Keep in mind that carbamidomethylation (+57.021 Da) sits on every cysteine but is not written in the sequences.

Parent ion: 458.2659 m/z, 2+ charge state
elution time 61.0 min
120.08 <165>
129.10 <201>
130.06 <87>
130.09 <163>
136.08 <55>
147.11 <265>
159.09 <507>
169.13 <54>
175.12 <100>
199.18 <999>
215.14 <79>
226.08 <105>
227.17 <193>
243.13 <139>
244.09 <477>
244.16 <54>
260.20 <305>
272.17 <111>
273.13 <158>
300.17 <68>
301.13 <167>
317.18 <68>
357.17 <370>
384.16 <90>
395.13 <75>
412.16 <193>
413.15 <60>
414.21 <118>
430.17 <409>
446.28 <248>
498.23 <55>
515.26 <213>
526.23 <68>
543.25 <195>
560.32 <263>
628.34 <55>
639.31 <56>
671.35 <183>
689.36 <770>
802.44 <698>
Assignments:
  147.11 y1
  260.20 y2
  446.28 y3
  560.32 y4
  689.36 y5
  802.44 y6
  227.17 b2
  129.10 y1-H2O
  130.09 y1-NH3
  671.35 y5-H2O
  639.31 b5-NH3
  199.18 a2
  215.14 int(LE-CO)
  226.08 int(EN-H2O)
  243.13 int(LE)
  244.09 int(EN)
  272.17 int(WL-CO)
  273.13 int(NW-CO)
  300.17 int(WL)
  301.13 int(NW)
  357.17 int(LEN)
  412.16 int(ENW-H2O)
  414.21 int(NWL)
  430.17 int(ENW)
  543.25 int(LENW)
  159.09 Imm-W
Peptide matches:
  ILENWLK (0.99)
Modifications: none | From protein: Germinal-center associated nuclear protein (Mcm3ap, Q9WUU9) | Taxon: Mus musculus | Measured neutral mass: 914.517 Da | Stretches of unproven order: none

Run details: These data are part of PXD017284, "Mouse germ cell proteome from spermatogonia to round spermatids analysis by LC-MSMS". Sample species: Mus musculus. Digested with trypsin. Fragment spectra were generated by HCD and measured on Q Exactive HF.